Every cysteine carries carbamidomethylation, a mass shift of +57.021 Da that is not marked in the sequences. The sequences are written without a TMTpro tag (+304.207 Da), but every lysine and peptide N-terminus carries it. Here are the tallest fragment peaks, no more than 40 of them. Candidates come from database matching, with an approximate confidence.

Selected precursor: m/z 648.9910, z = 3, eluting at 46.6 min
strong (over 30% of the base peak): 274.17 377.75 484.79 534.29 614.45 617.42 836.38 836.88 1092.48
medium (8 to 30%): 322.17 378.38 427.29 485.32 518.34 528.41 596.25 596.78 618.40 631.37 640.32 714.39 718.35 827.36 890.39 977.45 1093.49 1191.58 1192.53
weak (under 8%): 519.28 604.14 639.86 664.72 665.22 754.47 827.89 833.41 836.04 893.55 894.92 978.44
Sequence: AAAVHVDSGDAEEDVR
Est. probability: 99%
Other candidates: none close
Modified residues: only the fixed ones; Formula: C74[13C]7H130N22[15N]2O31; Matched intensity: 72%; Cleavages seen: 8 of 15; Order taken from the database: A1-V4, A11-D14, V15-R16
Explained peaks:
ion	m/z
y2	274.17
b5(2+)	377.75
b6(2+)	427.29
b7(2+)	484.79
b3 or y4	518.34
b8(2+)	528.41
y11(2+)	596.25
b10(2+)	614.45
b4	617.42
b4 isotope	618.40
y12(2+)	665.22
y13(2+) or b12(2+)	714.39
y6	718.35
b5	754.47
b14-H2O(2+)	827.36
y7	833.41
b14(2+)	836.38
y8	890.39
y9	977.45
y9 isotope	978.44
y10	1092.48
y10 isotope	1093.49
y11	1191.58
y11 isotope	1192.53

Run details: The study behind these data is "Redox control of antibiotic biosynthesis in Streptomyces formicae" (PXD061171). Derived from Streptomyces formicae. Recorded for this sample: material: whole-cell biomass; medium: SFM agar; time: 5 days growth. Protease used: trypsin. Spectra were recorded on Orbitrap Eclipse using CID fragmentation. Fragment masses are of low resolution, good to about 0.5 m/z.